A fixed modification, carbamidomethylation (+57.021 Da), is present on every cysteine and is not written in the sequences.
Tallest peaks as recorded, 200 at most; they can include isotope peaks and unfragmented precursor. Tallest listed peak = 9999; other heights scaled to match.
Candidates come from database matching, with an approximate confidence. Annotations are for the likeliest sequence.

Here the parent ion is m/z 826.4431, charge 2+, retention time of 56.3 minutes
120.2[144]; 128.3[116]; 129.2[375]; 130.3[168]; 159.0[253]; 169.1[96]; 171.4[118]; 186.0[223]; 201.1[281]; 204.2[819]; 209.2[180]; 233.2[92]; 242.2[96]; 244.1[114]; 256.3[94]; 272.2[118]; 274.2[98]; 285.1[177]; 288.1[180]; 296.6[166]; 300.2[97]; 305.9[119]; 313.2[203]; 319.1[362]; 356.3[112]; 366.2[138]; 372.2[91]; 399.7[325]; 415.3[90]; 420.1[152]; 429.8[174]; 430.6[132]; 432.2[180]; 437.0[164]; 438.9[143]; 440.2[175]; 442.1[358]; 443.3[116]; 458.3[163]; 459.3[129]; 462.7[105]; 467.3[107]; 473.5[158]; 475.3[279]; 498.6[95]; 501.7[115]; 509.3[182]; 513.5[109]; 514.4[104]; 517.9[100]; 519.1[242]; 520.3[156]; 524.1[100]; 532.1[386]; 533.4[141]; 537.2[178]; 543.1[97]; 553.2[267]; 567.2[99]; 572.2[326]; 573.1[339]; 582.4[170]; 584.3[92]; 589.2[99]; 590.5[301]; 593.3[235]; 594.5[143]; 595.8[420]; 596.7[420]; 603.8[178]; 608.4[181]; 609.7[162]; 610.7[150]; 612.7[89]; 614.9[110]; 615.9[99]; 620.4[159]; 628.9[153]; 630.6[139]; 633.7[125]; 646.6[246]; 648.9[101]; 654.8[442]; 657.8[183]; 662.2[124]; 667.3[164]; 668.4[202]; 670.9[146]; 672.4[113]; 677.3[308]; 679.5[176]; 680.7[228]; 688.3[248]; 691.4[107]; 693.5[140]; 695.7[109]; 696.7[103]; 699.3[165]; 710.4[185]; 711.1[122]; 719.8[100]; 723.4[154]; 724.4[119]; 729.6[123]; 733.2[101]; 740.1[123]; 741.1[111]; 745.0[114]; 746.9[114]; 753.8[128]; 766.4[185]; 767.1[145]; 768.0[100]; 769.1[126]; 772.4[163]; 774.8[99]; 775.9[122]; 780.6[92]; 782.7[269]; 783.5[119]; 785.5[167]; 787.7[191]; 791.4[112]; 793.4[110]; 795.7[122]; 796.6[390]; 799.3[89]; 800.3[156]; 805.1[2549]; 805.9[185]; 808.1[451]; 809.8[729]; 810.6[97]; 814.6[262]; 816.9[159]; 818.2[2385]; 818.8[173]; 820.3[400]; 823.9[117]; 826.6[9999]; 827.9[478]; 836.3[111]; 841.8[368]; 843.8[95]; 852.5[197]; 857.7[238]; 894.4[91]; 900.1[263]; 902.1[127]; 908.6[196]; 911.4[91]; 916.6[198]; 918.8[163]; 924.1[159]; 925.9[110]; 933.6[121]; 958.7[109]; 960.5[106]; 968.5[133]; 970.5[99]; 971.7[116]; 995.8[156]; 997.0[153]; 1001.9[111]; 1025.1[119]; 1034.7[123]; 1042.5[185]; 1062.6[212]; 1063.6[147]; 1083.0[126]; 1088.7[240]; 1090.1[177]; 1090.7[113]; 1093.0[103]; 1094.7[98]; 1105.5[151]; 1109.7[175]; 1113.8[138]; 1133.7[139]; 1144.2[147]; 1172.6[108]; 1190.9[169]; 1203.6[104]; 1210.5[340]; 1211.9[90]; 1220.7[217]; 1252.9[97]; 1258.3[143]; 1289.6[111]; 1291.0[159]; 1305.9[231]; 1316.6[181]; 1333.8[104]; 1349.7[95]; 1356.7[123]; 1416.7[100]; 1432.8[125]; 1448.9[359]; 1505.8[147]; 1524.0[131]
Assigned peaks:
- 204.2: y2 +GK
- 319.1: y3 +D
- 432.2: y4 +I
- 519.1: y5 +S
- 590.5: y6 +A
- 1042.5: y11
- 1210.5: y13 +PA
- 313.2: b2 +(carb)-LR
- 442.1: b3 +E
- 667.3: b6 +PAG
- 852.5: b8 +QG
- 475.3: b9^2 +P
- 1062.6: b10 +I
- 1133.7: b11 +A
- 1220.7: b12 +S
- 1333.8: b13 +I
- 1448.9: b14 +D
- 1505.8: b15 +G
- 186.0: y2-18
- 572.2: y6-18
- 593.3: b5-17
- 1203.6: b12-17
- 1316.6: b13-17
- 1063.6: b10+i
What it could be:
1) (carb)-LREPAGQGPIASIDGK (80%)

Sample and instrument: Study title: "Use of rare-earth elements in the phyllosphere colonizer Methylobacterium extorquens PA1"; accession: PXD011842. Organism(s): Methylorubrum extorquens PA1. Sample details: strain: PA1; material: bacterial cells; setting: in planta (Arabidopsis thaliana phyllosphere). Proteolysis was carried out with trypsin. Spectra from Orbitrap Fusion, fragmentation method HCD. Fragments were measured at unit resolution, so match them within 0.5 m/z.